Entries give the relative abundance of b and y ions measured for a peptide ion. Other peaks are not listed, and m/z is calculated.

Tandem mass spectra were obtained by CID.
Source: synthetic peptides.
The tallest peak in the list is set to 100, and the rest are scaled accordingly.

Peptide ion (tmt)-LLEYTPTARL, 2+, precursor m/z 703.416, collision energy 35
(1118.630 10) "b8"
(1063.578 84) "y9"
(1047.592 12) "b7"
(950.494 60) "y8"
(849.492 86) "b5"
(821.452 87) "y7"
(748.444 36) "b4"
(658.388 18) "y6"
(637.869 100) "b9²⁺"
(585.381 80) "b3"
(557.341 35) "y5"
(532.293 1) "y9²⁺"
(460.288 2) "y4"
(456.338 36) "b2"
(359.240 3) "y3"
(343.254 51) "b1"
(288.203 2) "y2"

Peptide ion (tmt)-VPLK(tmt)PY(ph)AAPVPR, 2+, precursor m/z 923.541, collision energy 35
(1671.964 1) "b11"
(1574.911 13) "b10"
(1517.844 43) "y11"
(1420.792 9) "y10"
(1378.790 5) "b8"
(1307.753 14) "b7"
(950.450 47) "y8"
(896.633 42) "b4"
(853.397 6) "y7"
(836.486 2) "b11²⁺"
(787.959 8) "b10²⁺"
(759.426 100) "y11²⁺"
(710.899 9) "y10²⁺"
(689.899 2) "b8²⁺"
(654.380 6) "b7²⁺"
(610.367 1) "y6"
(539.375 14) "b3"
(468.293 6) "y4"
(426.291 1) "b2"
(329.239 17) "b1"
(272.172 4) "y2"

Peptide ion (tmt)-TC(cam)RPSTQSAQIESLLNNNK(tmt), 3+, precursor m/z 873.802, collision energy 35
(1901.995 2) "b15"
(1788.911 4) "b14"
(1675.827 2) "b13"
(1588.795 9) "b12"
(1559.859 1) "y12"
(1472.827 2) "y11"
(1459.752 6) "b11"
(1401.790 3) "y10"
(1346.668 8) "b10"
(1273.731 13) "y9"
(1218.610 10) "b9"
(1160.647 28) "y8"
(1147.573 3) "b8"
(1145.095 7) "y18²⁺"
(1122.566 23) "b18²⁺"
(1065.544 30) "b17²⁺"
(1060.541 4) "b7"
(1031.605 36) "y7"
(1008.523 58) "b16²⁺"
(987.029 4) "y16²⁺"
(951.501 100) "b15²⁺"
(944.573 19) "y6"
(938.502 4) "y15²⁺"
(932.482 3) "b6"
(894.959 78) "b14²⁺"
(844.462 4) "y13²⁺"
(838.417 70) "b13²⁺"
(831.489 80) "y5"
(794.901 79) "b12²⁺"
(744.402 2) "b4"
(736.917 2) "y11²⁺"
(730.380 62) "b11²⁺"
(718.405 98) "y4"
(701.399 26) "y10²⁺"
(673.838 63) "b10²⁺"
(647.350 6) "b3"
(637.369 1) "y9²⁺"
(609.809 7) "b9²⁺"
(604.362 39) "y3"
(574.290 6) "b8²⁺"
(530.774 5) "b7²⁺"
(491.249 4) "b2"
(490.319 21) "y2"
(472.790 3) "y6²⁺"
(416.221 3) "b5²⁺"
(376.276 21) "y1"
(359.706 2) "y4²⁺"
(331.218 3) "b1"
(324.178 2) "b3²⁺"

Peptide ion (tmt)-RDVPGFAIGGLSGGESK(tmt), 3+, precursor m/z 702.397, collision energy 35
(1312.757 3) "b11"
(1204.673 2) "y11"
(1199.673 8) "b10"
(1142.652 5) "b9"
(1133.636 4) "y10"
(1085.630 9) "b8"
(1020.552 29) "y9"
(972.546 17) "b7"
(963.531 11) "y8"
(906.509 6) "y7"
(901.509 5) "b6"
(865.457 10) "b16²⁺"
(821.941 35) "b15²⁺"
(802.946 9) "y15²⁺"
(793.425 66) "y6"
(757.420 10) "b14²⁺"
(754.441 3) "b5"
(753.412 13) "y14²⁺"
(728.909 14) "b13²⁺"
(706.393 38) "y5"
(656.882 41) "b11²⁺"
(649.372 25) "y4"
(602.840 1) "y11²⁺"
(600.367 100) "b3"
(592.350 13) "y3"
(571.830 14) "b9²⁺"
(567.322 2) "y10²⁺"
(543.319 37) "b8²⁺"
(510.780 2) "y9²⁺"
(501.298 20) "b2"
(486.777 42) "b7²⁺"
(463.308 35) "y2"
(451.258 12) "b6²⁺"
(397.216 2) "y6²⁺"
(386.271 2) "b1"
(377.724 3) "b5²⁺"
(376.276 11) "y1"
(300.687 1) "b3²⁺"
(251.153 2) "b2²⁺"

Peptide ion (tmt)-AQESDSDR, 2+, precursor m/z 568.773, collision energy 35
(962.426 57) "b7"
(847.399 5) "b6"
(836.338 5) "y7"
(760.367 100) "b5"
(708.279 4) "y6"
(645.341 5) "b4"
(579.237 12) "y5"
(558.308 20) "b3"
(492.205 2) "y4"
(429.266 8) "b2"
(377.178 91) "y3"
(301.207 7) "b1"
(290.146 1) "y2"
(175.119 24) "y1"

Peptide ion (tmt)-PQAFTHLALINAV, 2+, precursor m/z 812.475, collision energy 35
(1321.783 3) "b10"
(1208.699 6) "b9"
(1169.668 1) "y11"
(1095.615 11) "b8"
(1024.578 10) "b7"
(911.494 7) "b6"
(850.515 2) "y8"
(774.435 5) "b5"
(753.935 100) "b12²⁺"
(718.417 70) "b11²⁺"
(713.456 3) "y7"
(673.387 3) "b4"
(661.395 28) "b10²⁺"
(604.853 75) "b9²⁺"
(585.338 6) "y11²⁺"
(548.311 75) "b8²⁺"
(529.334 2) "y5"
(526.319 2) "b3"
(512.792 21) "b7²⁺"
(456.250 12) "b6²⁺"
(455.282 1) "b2"
(416.250 1) "y4"

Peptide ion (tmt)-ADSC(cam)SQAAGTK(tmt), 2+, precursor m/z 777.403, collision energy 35
(1253.599 30) "y10"
(1178.531 11) "b10"
(1138.572 86) "y9"
(1077.483 19) "b9"
(1051.540 19) "y8"
(1020.462 54) "b8"
(949.425 43) "b7"
(891.510 35) "y7"
(878.388 59) "b6"
(804.478 16) "y6"
(750.329 11) "b5"
(676.419 57) "y5"
(663.297 32) "b4"
(605.382 57) "y4"
(534.345 81) "y3"
(526.274 3) "y8²⁺"
(503.266 3) "b3"
(477.323 27) "y2"
(416.234 100) "b2"
(376.276 43) "y1"
(301.207 11) "b1"

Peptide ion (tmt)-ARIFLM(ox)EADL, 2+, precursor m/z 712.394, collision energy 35
(1177.660 2) "b8"
(1106.623 1) "b7"
(977.580 2) "b6"
(830.545 4) "b5"
(717.461 1) "b4"
(646.847 100) "b9²⁺"
(594.244 1) "y5"
(589.334 28) "b8²⁺"
(570.393 3) "b3"
(553.815 16) "b7²⁺"
(489.294 2) "b6²⁺"
(457.308 2) "b2"
(415.776 3) "b5²⁺"
(247.129 1) "y2"

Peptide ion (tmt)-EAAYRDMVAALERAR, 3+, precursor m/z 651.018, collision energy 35
(1016.567 15) "y9"
(935.478 15) "b6"
(888.967 62) "b14²⁺"
(885.526 8) "y8"
(853.448 31) "b13²⁺"
(820.451 15) "b5"
(796.920 38) "y14²⁺"
(786.458 8) "y7"
(775.398 100) "b12²⁺"
(761.401 8) "y13²⁺"
(715.421 8) "y6"
(710.876 15) "b11²⁺"
(664.350 15) "b4"
(654.334 15) "b10²⁺"
(618.816 38) "b9²⁺"
(583.297 31) "b8²⁺"
(566.301 23) "y10²⁺"
(533.763 15) "b7²⁺"
(531.300 23) "y4"
(508.787 69) "y9²⁺"
(501.287 15) "b3"
(468.243 77) "b6²⁺"
(443.267 46) "y8²⁺"
(430.250 8) "b2"
(410.729 23) "b5²⁺"
(402.257 15) "y3"
(359.213 23) "b1"
(246.156 8) "y2"

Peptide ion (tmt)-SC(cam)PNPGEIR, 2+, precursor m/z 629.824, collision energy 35
(1084.529 32) "b8"
(971.445 100) "b7"
(942.446 19) "y8"
(842.403 8) "b6"
(785.381 2) "b5"
(782.416 49) "y7"
(688.329 73) "b4"
(685.363 3) "y6"
(574.286 3) "b3"
(571.320 28) "y5"
(477.233 42) "b2"
(474.267 5) "y4"
(471.727 4) "y8²⁺"
(417.246 2) "y3"
(391.711 2) "y7²⁺"
(317.202 12) "b1"
(288.203 47) "y2"
(286.164 1) "y5²⁺"

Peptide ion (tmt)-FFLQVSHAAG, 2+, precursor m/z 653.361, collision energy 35
(951.550 16) "b6"
(864.518 13) "b5"
(765.450 6) "b4"
(637.391 3) "b3"
(615.845 83) "b9²⁺"
(580.327 100) "b8²⁺"
(544.808 46) "b7²⁺"
(541.273 5) "y6"
(524.307 2) "b2"
(442.204 3) "y5"
(355.172 3) "y4"

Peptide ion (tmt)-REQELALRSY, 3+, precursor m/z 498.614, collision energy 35
(851.462 8) "y7"
(722.420 67) "y6"
(609.336 100) "y5"
(538.298 42) "y4"
(535.314 58) "b7²⁺"
(515.314 8) "b2"
(478.772 92) "b6²⁺"
(443.253 42) "b5²⁺"
(426.235 8) "y7²⁺"
(425.214 17) "y3"
(386.271 58) "b1"
(322.190 17) "b3²⁺"
(269.113 17) "y2"
(258.161 25) "b2²⁺"
(193.639 8) "b1²⁺"
(182.081 8) "y1"